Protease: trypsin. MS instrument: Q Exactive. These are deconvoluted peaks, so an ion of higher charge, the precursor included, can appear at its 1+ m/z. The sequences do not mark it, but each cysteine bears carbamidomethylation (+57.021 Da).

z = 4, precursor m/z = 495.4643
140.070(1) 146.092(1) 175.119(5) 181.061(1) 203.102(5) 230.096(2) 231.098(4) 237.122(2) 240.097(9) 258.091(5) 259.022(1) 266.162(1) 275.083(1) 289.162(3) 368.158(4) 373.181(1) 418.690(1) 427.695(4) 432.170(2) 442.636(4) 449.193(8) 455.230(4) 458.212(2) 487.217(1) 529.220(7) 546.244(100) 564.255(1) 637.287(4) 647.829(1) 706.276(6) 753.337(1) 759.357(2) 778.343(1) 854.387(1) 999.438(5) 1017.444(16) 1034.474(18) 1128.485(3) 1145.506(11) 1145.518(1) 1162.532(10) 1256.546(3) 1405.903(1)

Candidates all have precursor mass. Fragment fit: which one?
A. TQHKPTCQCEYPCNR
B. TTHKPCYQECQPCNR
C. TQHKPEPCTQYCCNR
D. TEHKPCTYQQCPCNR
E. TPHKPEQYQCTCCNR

Which one? D, TEHKPCTYQQCPCNR.

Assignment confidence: 99%
Ions assigned: y1 (175.119) | y2 (289.162) | y3 (449.193) | y4 (546.244) | y5 (706.276) | b2 (231.098) | b3 (368.158) | b6 (753.337) | b7 (854.387) | b7 2+ (427.695) | b8 (1017.444) | b9 (1145.506) | b10 2+ (637.287) | y3-NH3 (432.170) | y4-NH3 (529.220) | b7-H2O 2+ (418.690) | b8-H2O (999.438) | b9-NH3 (1128.485) | b9-H2O 2+ (564.255) | b10-NH3 (1256.546) | a2 (203.102) | int. PC-CO (230.096) | int. PC (258.091) | int. HK (266.162) | int. CN (275.083)